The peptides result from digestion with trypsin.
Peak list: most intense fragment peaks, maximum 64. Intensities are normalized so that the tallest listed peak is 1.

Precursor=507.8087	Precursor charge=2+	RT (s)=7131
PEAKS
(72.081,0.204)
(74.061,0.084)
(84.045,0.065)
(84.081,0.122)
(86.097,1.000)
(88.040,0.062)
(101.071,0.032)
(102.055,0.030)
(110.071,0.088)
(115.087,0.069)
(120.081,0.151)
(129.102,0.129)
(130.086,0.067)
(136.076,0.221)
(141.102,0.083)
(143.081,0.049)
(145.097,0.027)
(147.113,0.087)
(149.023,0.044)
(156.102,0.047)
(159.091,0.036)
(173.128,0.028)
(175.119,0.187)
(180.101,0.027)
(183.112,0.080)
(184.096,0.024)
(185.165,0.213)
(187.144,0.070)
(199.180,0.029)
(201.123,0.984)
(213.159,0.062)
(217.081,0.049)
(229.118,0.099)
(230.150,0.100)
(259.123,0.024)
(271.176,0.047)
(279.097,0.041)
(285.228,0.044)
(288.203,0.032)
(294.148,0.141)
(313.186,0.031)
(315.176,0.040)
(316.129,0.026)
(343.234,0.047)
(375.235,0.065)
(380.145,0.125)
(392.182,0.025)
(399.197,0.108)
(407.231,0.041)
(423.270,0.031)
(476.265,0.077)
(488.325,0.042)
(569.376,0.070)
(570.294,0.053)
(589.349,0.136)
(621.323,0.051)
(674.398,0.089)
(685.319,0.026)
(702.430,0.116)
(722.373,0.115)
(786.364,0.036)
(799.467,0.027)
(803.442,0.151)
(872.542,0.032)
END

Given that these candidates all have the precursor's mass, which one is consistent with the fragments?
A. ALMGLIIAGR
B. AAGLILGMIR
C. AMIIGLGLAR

AAGLILGMIR, candidate B. Matched ions (b and y): 1 for A, 8 for B and 1 for C.

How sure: 99%
Peak labels: 86.097 (immonium L/I), 115.087 (a2), 143.081 (b2), 175.119 (y1), 271.176 (y2-NH3), 288.203 (y2), 313.186 (b4), 476.265 (y4), 589.349 (y5), 702.430 (y6), 872.542 (y8)